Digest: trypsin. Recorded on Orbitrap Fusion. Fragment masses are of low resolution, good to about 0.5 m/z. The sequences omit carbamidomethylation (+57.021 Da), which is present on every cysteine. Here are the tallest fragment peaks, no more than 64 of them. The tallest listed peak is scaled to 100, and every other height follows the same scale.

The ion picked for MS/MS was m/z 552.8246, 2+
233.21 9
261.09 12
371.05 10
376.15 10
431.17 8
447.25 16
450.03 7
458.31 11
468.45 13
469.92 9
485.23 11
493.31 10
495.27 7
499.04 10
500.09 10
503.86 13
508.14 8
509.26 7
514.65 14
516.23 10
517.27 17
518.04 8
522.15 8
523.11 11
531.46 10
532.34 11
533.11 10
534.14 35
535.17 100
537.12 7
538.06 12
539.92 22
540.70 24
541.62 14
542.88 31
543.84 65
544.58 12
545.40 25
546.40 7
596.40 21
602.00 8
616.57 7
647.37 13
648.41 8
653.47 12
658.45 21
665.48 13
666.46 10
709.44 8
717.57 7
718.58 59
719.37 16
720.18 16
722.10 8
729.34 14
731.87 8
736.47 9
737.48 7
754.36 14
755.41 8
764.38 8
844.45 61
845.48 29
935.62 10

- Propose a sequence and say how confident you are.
  1. FLDALSGILR 99%

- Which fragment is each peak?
  y4+ (458.31) | y5+ (545.40) | y6+ (658.45) | y7+ (729.34) | y8+ (844.45) | b2+ (261.09) | b3+ (376.15) | b4+ (447.25) | b6+ (647.37) | a2+ (233.21) | a5+ (532.34) | parent-H2O++ (543.84) | y5+ 13C (546.40) | y8+ 13C (845.48)

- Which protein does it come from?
  Dihydrolipoamide acetyltransferase component of pyruvate dehydrogenase complex (KP509_26G067200, A0A8T2RLK9), residues 496 to 505.

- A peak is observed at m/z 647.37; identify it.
  The signal at m/z 647.37 is annotated b6+: the first 6 residues (FLDALS), charge 1+.

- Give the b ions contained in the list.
  b2, b3, b4 and b6.